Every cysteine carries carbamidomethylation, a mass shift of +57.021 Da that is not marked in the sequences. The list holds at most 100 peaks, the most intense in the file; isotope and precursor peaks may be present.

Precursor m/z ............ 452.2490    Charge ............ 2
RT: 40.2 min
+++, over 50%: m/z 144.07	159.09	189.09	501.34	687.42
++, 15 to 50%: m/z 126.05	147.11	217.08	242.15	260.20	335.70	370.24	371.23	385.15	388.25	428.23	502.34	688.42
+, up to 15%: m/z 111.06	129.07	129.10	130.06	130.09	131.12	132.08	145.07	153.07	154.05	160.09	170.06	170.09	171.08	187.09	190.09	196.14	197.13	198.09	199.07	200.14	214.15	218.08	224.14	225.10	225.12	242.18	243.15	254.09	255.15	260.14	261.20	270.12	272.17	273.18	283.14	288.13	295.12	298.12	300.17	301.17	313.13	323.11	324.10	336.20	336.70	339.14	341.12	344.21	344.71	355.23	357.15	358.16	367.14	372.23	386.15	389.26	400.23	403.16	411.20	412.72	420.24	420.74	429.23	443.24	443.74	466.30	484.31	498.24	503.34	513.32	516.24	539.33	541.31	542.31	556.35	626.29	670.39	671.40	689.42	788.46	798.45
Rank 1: DTWLQIK 0.99
Modifications: none
Mass error: -3.0 ppm
Explained intensity: 79%
Bond coverage: 6 of 6
Protein: Transcription cofactor vestigial-like protein 4 (VGLL4, Q14135)
Protein positions: 247-253
Organism: Homo sapiens
Stretches of unproven order: none
Matched peaks:
129.10  y(1)-H2O
130.09  y(1)-NH3
147.11  y(1)
159.09  imm W
160.09  imm W 13C
189.09  a(2)
190.09  a(2) 13C
199.07  b(2)-H2O
214.15  int(LQ-CO)
217.08  b(2)
218.08  b(2) 13C
242.15  int(LQ)
242.18  y(2)-H2O
243.15  int(LQ) 13C
260.14  int(TW-CO)
260.20  y(2)
261.20  y(2) 13C
270.12  int(TW-H2O)
272.17  int(WL-CO)
273.18  int(WL-CO) 13C
288.13  int(TW)
300.17  int(WL)
301.17  int(WL) 13C
335.70  y(5)-NH3²⁺
336.20  y(5)-NH3²⁺ 13C
336.70  y(5)-NH3²⁺ 13C2
344.21  y(5)²⁺
344.71  y(5)²⁺ 13C
355.23  int(LQI)
370.24  y(3)-H2O
371.23  y(3)-NH3
372.23  y(3)-NH3 13C
385.15  b(3)-H2O
386.15  b(3)-H2O 13C
388.25  y(3)
389.26  y(3) 13C
403.16  b(3)
428.23  int(WLQ)
429.23  int(WLQ) 13C
443.24  p-H2O²⁺
443.74  p-H2O²⁺ 13C
484.31  y(4)-NH3
498.24  b(4)-H2O
501.34  y(4)
502.34  y(4) 13C
503.34  y(4) 13C2
516.24  b(4)
541.31  int(WLQI)
542.31  int(WLQI) 13C
626.29  b(5)-H2O
670.39  y(5)-NH3
671.40  y(5)-NH3 13C
687.42  y(5)
688.42  y(5) 13C
689.42  y(5) 13C2
788.46  y(6)

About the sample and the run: Sample from Homo sapiens. How were the ions fragmented? By HCD.